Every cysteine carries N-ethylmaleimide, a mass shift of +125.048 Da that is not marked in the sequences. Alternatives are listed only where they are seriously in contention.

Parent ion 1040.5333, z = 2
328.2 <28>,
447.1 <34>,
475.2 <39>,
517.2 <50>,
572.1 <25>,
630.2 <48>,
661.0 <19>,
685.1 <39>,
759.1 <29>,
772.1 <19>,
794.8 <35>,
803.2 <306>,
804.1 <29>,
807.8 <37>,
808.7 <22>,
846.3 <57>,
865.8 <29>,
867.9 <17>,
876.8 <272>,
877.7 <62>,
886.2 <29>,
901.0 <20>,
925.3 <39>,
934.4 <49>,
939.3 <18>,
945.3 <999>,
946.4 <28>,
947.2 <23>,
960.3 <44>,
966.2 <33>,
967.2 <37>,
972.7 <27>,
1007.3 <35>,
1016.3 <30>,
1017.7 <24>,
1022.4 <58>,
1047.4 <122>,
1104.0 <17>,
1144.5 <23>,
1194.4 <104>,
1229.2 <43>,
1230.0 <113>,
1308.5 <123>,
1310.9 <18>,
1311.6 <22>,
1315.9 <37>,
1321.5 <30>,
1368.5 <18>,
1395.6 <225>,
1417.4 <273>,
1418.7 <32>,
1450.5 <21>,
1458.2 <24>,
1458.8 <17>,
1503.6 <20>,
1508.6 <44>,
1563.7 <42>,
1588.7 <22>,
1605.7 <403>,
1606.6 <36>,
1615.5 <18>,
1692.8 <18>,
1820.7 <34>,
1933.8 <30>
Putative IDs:
  VIDFPISNFSNSEIEQIK: 0.99
Calculated monoisotopic mass: 2079.0524 Da
Precursor error: -0.2 ppm
Matched intensity: 50%
Bonds covered: 15 of 17
Precursor neutral mass: 2079.052 Da
Residues the ladder does not order: V1-I2, E15-Q16
Interpreted peaks:
517.2	y4
630.2	y5
846.3	y7
960.3	y8
1047.4	y9
1194.4	y10
1308.5	y11
1395.6	y12
1508.6	y13
1605.7	y14
803.2	y14++
876.8	y15++
934.4	y16++
328.2	b3
475.2	b4
572.1	b5
685.1	b6
886.2	b8
1321.5	b12
1450.5	b13
1563.7	b14
1820.7	b16
1933.8	b17
1588.7	y14-NH3
925.3	y16-H2O++
1016.3	b9-NH3
447.1	a4
1606.6	y14 isotope

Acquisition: Protein digestion was performed with trypsin. Spectra were recorded on Orbitrap Fusion Lumos using CID fragmentation. MS2 resolution: low (0.5 m/z tolerance).